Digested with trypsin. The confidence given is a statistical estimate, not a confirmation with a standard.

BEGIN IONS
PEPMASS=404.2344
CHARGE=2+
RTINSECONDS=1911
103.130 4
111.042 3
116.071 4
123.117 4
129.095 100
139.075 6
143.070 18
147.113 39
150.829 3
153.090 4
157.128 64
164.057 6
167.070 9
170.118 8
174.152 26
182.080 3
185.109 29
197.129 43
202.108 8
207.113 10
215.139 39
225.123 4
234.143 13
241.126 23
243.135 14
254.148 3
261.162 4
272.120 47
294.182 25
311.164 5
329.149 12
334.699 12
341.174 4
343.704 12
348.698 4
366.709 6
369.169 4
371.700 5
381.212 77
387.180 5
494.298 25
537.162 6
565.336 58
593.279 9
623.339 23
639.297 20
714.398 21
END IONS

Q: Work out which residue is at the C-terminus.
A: Residue: lysine (K).

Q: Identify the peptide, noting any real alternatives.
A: EIAISFK [0.90]; alternatively ELLASFK [0.05]

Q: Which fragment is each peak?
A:
381.212  y3
565.336  y5
215.139  a2
147.113  y1
494.298  y4
294.182  y2
243.135  b2
225.123  b2-H2O

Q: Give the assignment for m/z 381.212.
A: The ion at m/z 381.212 is y3, corresponding to the last 3 residues (SFK), charge 1+.